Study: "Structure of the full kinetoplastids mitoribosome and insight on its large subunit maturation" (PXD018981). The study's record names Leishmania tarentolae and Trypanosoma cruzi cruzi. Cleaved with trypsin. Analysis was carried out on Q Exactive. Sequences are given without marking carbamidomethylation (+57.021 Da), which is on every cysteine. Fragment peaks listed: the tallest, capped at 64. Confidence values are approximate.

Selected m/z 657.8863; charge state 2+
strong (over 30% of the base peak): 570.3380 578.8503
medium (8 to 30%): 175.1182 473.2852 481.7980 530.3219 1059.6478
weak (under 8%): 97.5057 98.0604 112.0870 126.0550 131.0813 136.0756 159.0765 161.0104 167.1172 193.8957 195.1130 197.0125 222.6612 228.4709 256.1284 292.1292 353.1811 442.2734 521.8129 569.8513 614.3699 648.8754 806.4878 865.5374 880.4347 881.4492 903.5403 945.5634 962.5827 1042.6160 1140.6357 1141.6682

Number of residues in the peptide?
The peptide is 13 residues long.

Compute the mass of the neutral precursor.
Result 1313.758 Da; calc: (m/z − 1.00728) × 2.

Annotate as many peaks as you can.
R-NH3 immonium = 112.0870; a2 = 131.0813; b2 = 159.0765; internal PP-CO = 167.1172; y1 = 175.1182; internal PP = 195.1130; b3 = 256.1284; b4 = 353.1811; y4 = 442.2734; y9-NH3²⁺ = 473.2852; y9²⁺ = 481.7980; y10-NH3²⁺ = 521.8129; y10²⁺ = 530.3219; y11-NH3²⁺ = 570.3380; y11²⁺ = 578.8503; y12²⁺ = 614.3699; prec-H2O²⁺ = 648.8754; y8 = 865.5374; y9-NH3 = 945.5634; y9 = 962.5827; y10-NH3 = 1042.6160; y10 = 1059.6478; b12 = 1140.6357

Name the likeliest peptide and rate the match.
SAPPPPGLRPVAR
Probability: 0.99

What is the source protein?
Uncharacterized protein (C3747_33g76, A0A2V2X350, Trypanosoma cruzi), residues 12 to 24; number of other genes with the same peptide: 2.

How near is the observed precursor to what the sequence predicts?
The deviation from the calculated m/z of 657.8857 is +0.9 ppm.

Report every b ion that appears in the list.
b2, b3, b4 and b12.